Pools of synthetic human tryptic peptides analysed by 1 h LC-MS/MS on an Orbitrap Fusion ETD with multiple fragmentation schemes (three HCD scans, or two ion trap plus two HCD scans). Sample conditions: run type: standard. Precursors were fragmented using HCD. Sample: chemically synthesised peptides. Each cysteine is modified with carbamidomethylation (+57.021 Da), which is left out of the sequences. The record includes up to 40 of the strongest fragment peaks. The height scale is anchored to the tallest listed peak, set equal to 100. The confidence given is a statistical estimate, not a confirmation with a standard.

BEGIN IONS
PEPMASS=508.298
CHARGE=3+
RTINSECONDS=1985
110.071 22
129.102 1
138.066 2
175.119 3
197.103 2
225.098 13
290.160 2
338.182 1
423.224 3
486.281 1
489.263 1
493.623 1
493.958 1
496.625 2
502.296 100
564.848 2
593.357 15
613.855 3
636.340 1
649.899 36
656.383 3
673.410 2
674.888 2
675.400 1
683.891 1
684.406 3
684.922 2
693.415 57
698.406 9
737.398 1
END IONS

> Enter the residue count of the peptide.
14 residues long.

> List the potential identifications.
HSLGLQTLGLTARR (prob. 0.99)

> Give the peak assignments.
immonium H = 110.071, y1 = 175.119, a2 = 197.103, b2 = 225.098, b3 = 338.182, y4-NH3 = 486.281, parent-H2O 3+ = 502.296, y10 2+ = 564.848, y11 2+ = 593.357, y12 2+ = 649.899, y6-NH3 = 656.383, y6 = 673.410, b13 2+ = 674.888, y13-H2O 2+ = 684.406, y13 2+ = 693.415, b7 = 737.398

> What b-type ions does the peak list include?
b2, b3, b7 and b13.

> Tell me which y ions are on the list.
y1, y6, y10, y11, y12 and y13.

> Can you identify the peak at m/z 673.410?
m/z 673.410 represents y6, namely the last 6 residues (GLTARR), charge 1+.

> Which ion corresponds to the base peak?
Ion parent-H2O 3+ is the peak at m/z 502.296: the whole peptide after loss of water.